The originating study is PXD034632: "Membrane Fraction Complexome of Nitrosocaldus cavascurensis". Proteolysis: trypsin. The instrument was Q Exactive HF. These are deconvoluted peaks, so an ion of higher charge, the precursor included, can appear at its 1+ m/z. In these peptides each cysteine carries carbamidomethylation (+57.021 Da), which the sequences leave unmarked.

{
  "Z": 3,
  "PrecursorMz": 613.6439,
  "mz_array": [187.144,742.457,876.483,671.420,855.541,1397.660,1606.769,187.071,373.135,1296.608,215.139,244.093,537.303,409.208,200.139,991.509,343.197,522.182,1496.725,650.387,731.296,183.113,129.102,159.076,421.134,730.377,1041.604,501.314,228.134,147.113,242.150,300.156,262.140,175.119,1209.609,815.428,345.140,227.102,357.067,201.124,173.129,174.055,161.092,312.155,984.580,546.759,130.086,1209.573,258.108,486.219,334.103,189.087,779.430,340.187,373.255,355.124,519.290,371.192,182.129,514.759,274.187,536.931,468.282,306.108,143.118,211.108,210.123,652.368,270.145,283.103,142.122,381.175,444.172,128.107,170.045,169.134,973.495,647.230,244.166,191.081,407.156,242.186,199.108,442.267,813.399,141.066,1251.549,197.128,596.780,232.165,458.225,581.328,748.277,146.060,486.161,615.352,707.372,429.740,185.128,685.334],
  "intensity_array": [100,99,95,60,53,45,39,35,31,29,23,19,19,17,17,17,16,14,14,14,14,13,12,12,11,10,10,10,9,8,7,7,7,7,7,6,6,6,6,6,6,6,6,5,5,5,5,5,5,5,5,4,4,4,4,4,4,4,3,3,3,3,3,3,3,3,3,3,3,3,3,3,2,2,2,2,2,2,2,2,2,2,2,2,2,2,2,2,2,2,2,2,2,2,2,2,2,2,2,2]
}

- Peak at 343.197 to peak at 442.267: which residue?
  A gap of 99.070 fits valine (V), residue mass 99.068.

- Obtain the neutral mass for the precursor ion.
  1837.910 Da, which is the difference m/z − 1.00728 multiplied by 3.

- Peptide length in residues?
  Its length is 15 residues.

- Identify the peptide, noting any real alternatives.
  - TLQVTSW[Dioxidation]DPEIKFDK (high, 90%)

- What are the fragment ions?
  y1 147.11
y2 262.14
y3 409.21
y4 537.30
y5 650.39
y6 779.43
y7 876.48
y8 991.51
y9 1209.57
y10 1296.61
y11 1397.66
y12 1496.73
b2 215.14
b3 343.20
b4 442.27
y1-H2O 129.10
y1-NH3 130.09
y4-H2O 519.29
y7-H2O²⁺ 429.74
y8-H2O 973.50
y9-NH3²⁺ 596.78
y13-H2O 1606.77
b2-H2O 197.13
a2 187.14
int TS-CO 161.09
int VT-CO 173.13
int VT-H2O 183.11
int TS 189.09
int PE-CO 199.11
int QV-CO 200.14
int VT 201.12
int PE 227.10
int QV 228.13
int LQ 242.15
int IK 242.19
int SW[Dioxidation] 306.11
int W[Dioxidation]D 334.10
int PEI 340.19
int TSW[Dioxidation] 407.16
int SW[Dioxidation]D 421.13
int PEIK 468.28
int TSW[Dioxidation]D 522.18
int PEIKF 615.35
int PEIKFD 730.38

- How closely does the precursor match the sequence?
  Theoretical m/z = 613.6439, thus error = 0.0 ppm.

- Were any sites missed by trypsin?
  It contains 1, located after K12.

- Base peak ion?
  m/z 187.144 = a2; the first 2 residues (TL), charge 1+, minus CO.